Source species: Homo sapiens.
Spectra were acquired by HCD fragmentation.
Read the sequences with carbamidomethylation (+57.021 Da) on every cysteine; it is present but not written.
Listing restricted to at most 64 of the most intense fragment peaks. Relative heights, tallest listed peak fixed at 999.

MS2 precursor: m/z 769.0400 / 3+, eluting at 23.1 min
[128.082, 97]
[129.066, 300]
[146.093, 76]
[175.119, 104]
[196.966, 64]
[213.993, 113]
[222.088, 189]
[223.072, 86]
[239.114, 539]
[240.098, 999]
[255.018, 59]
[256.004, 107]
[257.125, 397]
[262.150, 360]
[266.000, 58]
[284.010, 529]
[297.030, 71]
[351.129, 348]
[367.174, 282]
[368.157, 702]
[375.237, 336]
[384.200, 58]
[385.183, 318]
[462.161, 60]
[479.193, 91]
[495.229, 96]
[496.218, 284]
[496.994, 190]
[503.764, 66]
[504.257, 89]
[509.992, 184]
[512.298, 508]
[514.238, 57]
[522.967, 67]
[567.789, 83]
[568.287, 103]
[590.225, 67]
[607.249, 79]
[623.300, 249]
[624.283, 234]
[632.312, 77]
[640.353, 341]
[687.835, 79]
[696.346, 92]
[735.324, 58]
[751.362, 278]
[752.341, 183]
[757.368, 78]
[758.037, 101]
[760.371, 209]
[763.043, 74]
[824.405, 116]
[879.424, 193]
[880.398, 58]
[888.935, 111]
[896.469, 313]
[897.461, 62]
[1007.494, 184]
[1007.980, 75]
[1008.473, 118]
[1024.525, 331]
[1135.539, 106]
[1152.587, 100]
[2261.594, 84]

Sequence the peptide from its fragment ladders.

From precursor m/z 769.0400 and charge 3+, the neutral mass comes to 2304.098 Da.

Start at 19.018 (water plus a proton) and follow the y series from the C-terminus:
y1 175.119: +156.101 = R
y2 262.150: +87.031 = S
y3 375.237: +113.087 = L/I
y4 512.298: +137.061 = H
y5 640.353: +128.055 = Q
y7 896.469: +256.116 = possibly Q + Q
y8 1024.525: +128.056 = Q
y9 1152.587: +128.062 = Q
Spacing between the final y ion and MH+: 1152.52 = unidentified residues

b-ion ladder, read starting at the N-terminus, from a single proton (1.007):
b2 257.125: +256.118 = possibly Q + Q
b3 385.183: +128.058 = Q

Joining the ladders at b 385.183 and y 1152.587: 768.34 = unidentified residues

The steps fix <256.118>Q<768.34>QQ<256.116>QHLSR, where a mass stands for residues that they leave open. Mass does not tell L from I, so L stands for either.

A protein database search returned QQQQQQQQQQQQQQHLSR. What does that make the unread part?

256.118 = QQ (calculated 256.117)
768.34 = QQQQQQ (calculated 768.351)
256.116 = QQ (calculated 256.117)
Total: 2304.107 Da calculated, 2304.098 Da from the precursor.

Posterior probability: 90%
Explained peaks: y1 (175.119) | y2 (262.150) | y3 (375.237) | y4 (512.298) | y5 (640.353) | y7 (896.469) | y8 (1024.525) | y9 (1152.587) | b2 (257.125) | b3 (385.183) | y8-NH3 (1007.494) | y8-H2O^2 (503.764) | y8-NH3^2 (504.257) | y9-H2O^2 (567.789) | y9-NH3^2 (568.287) | y10-NH3^2 (632.312) | y11-NH3^2 (696.346) | y12-NH3^2 (760.371) | y13-NH3^2 (824.405) | b2-H2O (239.114) | b2-NH3 (240.098) | b3-H2O (367.174) | b3-NH3 (368.157) | b4-H2O (495.229) | b4-NH3 (496.218) | b5-NH3 (624.283) | b6-NH3 (752.341) | b7-NH3 (880.398) | b9-H2O (1135.539) | precursor-H2O^3 (763.043)